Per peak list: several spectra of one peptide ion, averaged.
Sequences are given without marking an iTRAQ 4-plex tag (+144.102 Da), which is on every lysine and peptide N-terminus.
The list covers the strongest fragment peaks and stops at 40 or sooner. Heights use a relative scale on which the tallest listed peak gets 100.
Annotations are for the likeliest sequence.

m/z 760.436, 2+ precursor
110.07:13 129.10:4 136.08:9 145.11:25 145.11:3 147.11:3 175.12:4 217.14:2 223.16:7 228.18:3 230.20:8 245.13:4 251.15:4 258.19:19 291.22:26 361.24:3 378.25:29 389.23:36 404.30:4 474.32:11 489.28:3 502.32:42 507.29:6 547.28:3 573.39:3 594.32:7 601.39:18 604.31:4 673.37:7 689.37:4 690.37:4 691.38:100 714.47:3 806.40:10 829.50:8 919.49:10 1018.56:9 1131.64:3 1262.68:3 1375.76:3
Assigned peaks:
| m/z | ion |
|---|---|
| 291.22 | y1 +K |
| 378.25 | y2 +S |
| 507.29 | y3 +E |
| 594.32 | y4 +S |
| 691.38 | y5 +P |
| 806.40 | y6 +D |
| 919.49 | y7 +L |
| 1018.56 | y8 +V |
| 1131.64 | y9 +I |
| 1262.68 | y10 +M |
| 258.19 | b1 +L |
| 389.23 | b2 +M |
| 502.32 | b3 +I |
| 601.39 | b4 +V |
| 714.47 | b5 +L |
| 829.50 | b6 +D |
| 489.28 | y3-H2O |
| 673.37 | y5-H2O |
| 230.20 | a1 |
| 361.24 | a2 |
| 474.32 | a3 |
| 573.39 | a4 |
| 217.14 | int MI-CO |
| 245.13 | int MI |
| 145.11 | intact tag |
Proposed peptide: LMIVLDPSESK, almost certain, 99%
Calculated mass: 1518.8571 Da
Order taken from the database: none

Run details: The biological material was derived from Plasmodium falciparum. Which fragmentation method? HCD.